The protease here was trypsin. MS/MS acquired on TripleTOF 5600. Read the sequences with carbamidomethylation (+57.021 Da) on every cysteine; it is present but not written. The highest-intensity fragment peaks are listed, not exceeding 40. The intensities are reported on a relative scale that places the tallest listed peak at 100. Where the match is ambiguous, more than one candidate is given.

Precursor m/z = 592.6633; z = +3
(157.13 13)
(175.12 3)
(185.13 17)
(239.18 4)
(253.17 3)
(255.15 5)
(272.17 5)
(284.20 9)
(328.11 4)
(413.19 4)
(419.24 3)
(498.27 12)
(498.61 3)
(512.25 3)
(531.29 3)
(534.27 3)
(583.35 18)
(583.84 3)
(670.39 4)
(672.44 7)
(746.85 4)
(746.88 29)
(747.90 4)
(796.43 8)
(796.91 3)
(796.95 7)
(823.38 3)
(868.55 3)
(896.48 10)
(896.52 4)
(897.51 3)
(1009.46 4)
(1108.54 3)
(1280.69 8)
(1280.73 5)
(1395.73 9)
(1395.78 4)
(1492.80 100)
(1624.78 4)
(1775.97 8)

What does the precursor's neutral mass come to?
1774.968 Da, the result of (m/z minus 1.00728) times 3.

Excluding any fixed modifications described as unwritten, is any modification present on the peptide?
Nope.

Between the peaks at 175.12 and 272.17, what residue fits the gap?
The gap is 97.05, which matches proline (P), residue mass 97.05.

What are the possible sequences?
ALVPDDLRPEWVLPR
Confidence: 99%

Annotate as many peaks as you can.
y1 +R = 175.12, y2 +P = 272.17, y5 +WVL = 670.39, y7 +PE = 896.48, y9^2 +LR = 583.35, y10 +D = 1280.69, y11 +D = 1395.73, y12 +P = 1492.80, y12^2 = 746.88, y12^3 = 498.27, y13^2 +V = 796.43, y13^3 = 531.29, b2 +AL = 185.13, b3 +V = 284.20, y2-NH3 = 255.15, a2 = 157.13, parent = 1775.97, int. PDD = 328.11, int. PEWV = 512.25